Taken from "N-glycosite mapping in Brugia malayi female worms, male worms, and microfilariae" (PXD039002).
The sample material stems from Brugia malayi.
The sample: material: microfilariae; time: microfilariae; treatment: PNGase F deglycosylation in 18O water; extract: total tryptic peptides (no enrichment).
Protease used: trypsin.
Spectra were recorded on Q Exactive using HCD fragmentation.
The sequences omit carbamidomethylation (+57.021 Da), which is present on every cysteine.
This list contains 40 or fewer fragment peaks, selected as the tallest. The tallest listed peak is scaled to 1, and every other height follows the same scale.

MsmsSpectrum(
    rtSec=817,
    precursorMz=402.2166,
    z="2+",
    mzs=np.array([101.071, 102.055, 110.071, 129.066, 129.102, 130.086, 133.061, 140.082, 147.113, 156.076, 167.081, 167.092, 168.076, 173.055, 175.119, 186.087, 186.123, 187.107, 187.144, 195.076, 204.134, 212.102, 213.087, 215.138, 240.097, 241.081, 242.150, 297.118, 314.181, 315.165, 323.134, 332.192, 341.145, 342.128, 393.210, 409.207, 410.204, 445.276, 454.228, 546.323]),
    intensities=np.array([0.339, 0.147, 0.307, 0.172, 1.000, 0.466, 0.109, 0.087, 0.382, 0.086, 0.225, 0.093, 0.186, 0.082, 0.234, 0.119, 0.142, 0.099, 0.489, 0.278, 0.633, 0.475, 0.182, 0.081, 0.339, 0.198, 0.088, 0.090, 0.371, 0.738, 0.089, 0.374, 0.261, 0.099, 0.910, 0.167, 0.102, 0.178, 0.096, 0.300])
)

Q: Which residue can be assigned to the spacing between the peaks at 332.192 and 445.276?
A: A gap of 113.084 fits leucine or isoleucine (L/I), residue mass 113.084.

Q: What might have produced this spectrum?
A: QETIQGK (near certain)

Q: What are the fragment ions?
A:
m/z 101.07: a1
m/z 102.06: E immonium
m/z 129.10: y1-18
m/z 130.09: y1-17
m/z 147.11: y1
m/z 186.09: int(QG)
m/z 186.12: y2-18
m/z 187.11: y2-17
m/z 187.14: int(TI-28)
m/z 204.13: y2
m/z 215.14: int(TI)
m/z 240.10: b2-18
m/z 241.08: b2-17
m/z 242.15: int(IQ)
m/z 314.18: y3-18
m/z 315.17: y3-17
m/z 332.19: y3
m/z 341.15: b3-18
m/z 342.13: b3-17
m/z 393.21: p-18^2
m/z 445.28: y4
m/z 454.23: b4-18
m/z 546.32: y5